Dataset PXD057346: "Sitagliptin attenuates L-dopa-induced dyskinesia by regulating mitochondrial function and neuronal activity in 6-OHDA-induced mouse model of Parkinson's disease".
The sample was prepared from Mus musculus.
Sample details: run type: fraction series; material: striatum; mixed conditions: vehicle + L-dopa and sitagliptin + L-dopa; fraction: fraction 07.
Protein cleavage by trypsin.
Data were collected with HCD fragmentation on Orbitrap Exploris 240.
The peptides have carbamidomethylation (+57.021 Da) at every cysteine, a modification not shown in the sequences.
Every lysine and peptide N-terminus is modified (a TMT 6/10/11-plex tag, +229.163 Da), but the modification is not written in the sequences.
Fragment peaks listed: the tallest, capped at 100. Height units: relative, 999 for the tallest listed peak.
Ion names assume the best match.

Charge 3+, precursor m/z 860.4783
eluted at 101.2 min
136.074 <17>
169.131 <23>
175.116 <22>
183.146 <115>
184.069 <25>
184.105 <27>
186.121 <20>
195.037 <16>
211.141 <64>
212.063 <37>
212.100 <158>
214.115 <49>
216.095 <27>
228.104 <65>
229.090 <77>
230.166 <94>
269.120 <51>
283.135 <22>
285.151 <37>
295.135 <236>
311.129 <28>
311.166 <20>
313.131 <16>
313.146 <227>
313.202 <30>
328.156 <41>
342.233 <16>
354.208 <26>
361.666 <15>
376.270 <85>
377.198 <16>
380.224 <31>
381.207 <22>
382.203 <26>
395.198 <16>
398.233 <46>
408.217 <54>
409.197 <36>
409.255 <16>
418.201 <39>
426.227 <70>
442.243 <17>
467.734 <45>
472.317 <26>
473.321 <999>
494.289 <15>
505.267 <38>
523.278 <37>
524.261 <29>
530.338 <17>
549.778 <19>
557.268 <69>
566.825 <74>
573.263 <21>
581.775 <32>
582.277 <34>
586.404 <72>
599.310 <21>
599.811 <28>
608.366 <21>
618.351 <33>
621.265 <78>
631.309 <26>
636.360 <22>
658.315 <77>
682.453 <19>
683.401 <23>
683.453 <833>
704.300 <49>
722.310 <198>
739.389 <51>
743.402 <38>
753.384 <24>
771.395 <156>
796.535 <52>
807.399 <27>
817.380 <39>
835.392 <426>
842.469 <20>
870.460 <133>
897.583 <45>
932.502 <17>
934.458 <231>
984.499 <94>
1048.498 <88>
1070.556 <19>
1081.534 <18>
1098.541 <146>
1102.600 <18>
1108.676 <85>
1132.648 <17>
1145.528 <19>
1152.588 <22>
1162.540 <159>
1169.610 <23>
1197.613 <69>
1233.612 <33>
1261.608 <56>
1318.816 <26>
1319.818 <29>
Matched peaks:
376.27,y1 +K
473.32,y2 +P
586.40,y3 +L
683.45,y4 +P
342.23,y4^2
796.54,y5 +L
897.58,y6 +T
1108.68,y8 +PN
1318.82,y10 +PL
377.20,b1 +M(ox)
621.27,b3 +ED
722.31,b4 +T
835.39,b5 +L
934.46,b6 +V
1048.50,b7 +N
1162.54,b8 +N
1261.61,b9 +V
442.24,b2-CH4SO
557.27,b3-CH4SO
658.32,b4-CH4SO
704.30,b4-H2O
771.40,b5-CH4SO
817.38,b5-H2O
870.46,b6-CH4SO
984.50,b7-CH4SO
1098.54,b8-CH4SO
1197.61,b9-CH4SO
807.40,a5
1233.61,a9
183.15,int(PL-CO)
184.11,int(PN-CO)
186.12,int(VN-CO)
211.14,int(PL)
212.10,int(PN)
214.12,int(VN)
216.10,int(NT)
229.09,int(NN)
295.14,int(PNT-H2O)
311.17,int(NVP)
313.15,int(PNT)
328.16,int(VNN)
426.23,int(LPNT)
523.28,int(PLPNT)
636.36,int(PLPNTL)
230.17,whole tag
1319.82,y10 13C
Proposed sequence: M(ox)EDTLVNNVPLPNTLPLPK (prob. 99%)
Error: -12.2 ppm
Explained intensity: 79%
Bonds covered: 15 of 18
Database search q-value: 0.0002